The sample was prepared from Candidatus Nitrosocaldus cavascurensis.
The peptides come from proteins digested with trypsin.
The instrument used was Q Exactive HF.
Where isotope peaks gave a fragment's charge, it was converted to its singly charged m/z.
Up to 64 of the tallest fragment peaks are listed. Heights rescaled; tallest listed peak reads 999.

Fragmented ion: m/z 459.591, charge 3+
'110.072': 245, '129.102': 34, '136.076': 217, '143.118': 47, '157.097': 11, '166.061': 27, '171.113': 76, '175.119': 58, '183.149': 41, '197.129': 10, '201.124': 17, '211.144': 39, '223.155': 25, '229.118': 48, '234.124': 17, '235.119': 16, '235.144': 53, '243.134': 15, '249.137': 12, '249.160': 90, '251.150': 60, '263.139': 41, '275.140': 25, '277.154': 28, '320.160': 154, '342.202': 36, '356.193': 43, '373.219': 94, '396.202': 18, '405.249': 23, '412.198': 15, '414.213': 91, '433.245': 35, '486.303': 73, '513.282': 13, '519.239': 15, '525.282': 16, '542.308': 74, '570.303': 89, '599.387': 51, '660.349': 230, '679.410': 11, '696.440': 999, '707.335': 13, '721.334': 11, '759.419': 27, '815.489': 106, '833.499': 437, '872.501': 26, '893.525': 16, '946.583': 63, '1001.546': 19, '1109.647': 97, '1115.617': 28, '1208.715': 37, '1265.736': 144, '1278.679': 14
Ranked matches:
  LYVELVPEMKR (prob. 99%)
Modifications: none | Elemental formula: C63H105N15O17S | Theoretical neutral mass: 1375.7534 Da | Share of listed intensity explained: 16% | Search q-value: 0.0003 | Taxon: Candidatus Nitrosocaldus
Labelled peaks:
mz,ion
660.349,y5
136.076,imm. Y
249.160,a2
175.119,y1
277.154,b2
759.419,y6
872.501,y7
1001.546,y8